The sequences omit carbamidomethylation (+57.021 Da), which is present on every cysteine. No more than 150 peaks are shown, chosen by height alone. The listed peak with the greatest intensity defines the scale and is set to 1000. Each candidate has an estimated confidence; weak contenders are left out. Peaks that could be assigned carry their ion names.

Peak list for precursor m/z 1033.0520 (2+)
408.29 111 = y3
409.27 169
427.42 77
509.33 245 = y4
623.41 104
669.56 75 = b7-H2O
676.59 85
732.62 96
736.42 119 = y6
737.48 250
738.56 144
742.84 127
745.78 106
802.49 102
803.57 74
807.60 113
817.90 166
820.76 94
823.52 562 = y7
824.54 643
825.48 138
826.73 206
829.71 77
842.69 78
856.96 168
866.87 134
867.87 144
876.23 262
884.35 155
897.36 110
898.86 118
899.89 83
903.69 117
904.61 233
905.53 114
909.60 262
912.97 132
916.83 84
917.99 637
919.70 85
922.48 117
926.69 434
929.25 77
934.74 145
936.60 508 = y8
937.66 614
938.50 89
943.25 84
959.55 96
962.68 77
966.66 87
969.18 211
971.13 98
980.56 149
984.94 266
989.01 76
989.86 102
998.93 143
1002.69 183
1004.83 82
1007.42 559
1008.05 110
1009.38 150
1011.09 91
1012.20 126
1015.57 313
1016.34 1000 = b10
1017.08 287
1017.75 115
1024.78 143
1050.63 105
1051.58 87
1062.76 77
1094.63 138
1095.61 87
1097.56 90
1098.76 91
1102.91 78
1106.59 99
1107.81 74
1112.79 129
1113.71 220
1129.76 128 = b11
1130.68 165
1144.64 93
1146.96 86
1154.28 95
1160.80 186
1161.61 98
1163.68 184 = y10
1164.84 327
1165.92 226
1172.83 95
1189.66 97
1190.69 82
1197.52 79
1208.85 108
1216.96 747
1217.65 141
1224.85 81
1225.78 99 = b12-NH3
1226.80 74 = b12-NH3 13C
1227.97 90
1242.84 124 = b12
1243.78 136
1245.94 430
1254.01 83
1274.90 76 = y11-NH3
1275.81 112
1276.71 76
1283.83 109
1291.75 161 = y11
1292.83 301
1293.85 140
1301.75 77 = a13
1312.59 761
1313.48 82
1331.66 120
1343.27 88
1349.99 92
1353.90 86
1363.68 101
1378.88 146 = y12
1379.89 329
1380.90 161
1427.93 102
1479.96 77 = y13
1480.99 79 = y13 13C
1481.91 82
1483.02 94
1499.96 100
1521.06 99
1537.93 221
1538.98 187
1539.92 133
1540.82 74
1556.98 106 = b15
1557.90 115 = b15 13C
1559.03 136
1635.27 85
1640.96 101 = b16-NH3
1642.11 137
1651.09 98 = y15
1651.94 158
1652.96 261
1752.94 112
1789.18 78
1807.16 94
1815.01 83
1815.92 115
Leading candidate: TITVNGTSQNILSNLTFNK
How sure: very high, 99%
Organism: Staphylococcus aureus | Order taken from the database: T1-V4, N5-G6, N14-L15, F17-K19

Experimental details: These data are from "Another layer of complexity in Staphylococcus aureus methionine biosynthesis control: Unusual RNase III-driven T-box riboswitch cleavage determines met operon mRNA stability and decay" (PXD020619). Species of origin: Staphylococcus aureus subsp. aureus str. Newman. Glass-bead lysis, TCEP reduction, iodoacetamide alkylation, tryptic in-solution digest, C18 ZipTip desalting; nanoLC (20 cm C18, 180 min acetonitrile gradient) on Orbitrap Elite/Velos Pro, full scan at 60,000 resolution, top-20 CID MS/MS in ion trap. The digesting enzyme was trypsin. The technique used to fragment the peptides was CID. Low-resolution MS/MS; allow 0.5 m/z on fragment masses.